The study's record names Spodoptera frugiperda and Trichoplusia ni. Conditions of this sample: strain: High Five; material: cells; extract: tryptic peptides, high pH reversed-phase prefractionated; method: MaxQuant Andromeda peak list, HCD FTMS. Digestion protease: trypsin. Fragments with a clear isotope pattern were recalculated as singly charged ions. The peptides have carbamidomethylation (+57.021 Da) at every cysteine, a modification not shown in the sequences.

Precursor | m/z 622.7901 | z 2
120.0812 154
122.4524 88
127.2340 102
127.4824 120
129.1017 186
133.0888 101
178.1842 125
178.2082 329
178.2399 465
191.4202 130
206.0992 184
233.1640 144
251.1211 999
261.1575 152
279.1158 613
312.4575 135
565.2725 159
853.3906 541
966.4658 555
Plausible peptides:
  MFLDDPHQNK (prob. 90%)
PTMs: none
Bonds covered: 3 of 9
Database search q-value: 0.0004
Protein's organism: Trichoplusia ni
Neutral mass: 1243.566 Da
Residues the ladder does not order: M1-F2, D4-Q8, N9-K10
Interpreted peaks: 251.1211 -> a2; 279.1158 -> b2; 966.4658 -> y8; 853.3906 -> y7; 129.1017 -> y1-H2O; 120.0812 -> immonium F; 261.1575 -> y2